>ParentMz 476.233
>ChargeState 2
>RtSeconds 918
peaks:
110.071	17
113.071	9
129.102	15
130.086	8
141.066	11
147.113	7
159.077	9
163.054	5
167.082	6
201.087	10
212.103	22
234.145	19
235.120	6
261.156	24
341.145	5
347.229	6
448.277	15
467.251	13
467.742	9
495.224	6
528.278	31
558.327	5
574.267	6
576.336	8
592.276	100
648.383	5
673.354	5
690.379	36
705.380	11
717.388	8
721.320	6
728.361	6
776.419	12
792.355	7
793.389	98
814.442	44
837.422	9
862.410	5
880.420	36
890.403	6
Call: ASCNQTLSK
ID confidence: almost certain, 99%
PTMs: none
Matched intensity: 43%
Cleavages seen: 8 of 8
From protein: Protrudin (ZFYVE27, Q5T4F4)
Location: 403-411
Neutral mass: 950.451 Da
Peak annotations: 147.113 y1, 234.145 y2, 347.229 y3, 448.277 y4, 576.336 y5, 690.379 y6, 793.389 y7, 880.420 y8, 159.077 b2, 129.102 y1-H2O, 130.086 y1-NH3, 558.327 y5-H2O, 673.354 y6-NH3, 862.410 y8-H2O, 141.066 b2-H2O

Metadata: Material from Homo sapiens was analysed. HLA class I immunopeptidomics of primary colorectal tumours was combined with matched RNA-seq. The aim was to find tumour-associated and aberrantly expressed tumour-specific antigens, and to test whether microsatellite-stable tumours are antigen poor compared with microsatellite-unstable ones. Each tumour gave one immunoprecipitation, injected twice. Sample conditions: material: primary tumor tissue (colon); clinical group: colorectal adenocarcinoma; extract: HLA class I peptides (W6/32 immunoprecipitation). Measurement was carried out with no protease digestion. Measurements were performed with Orbitrap Ascend as the instrument.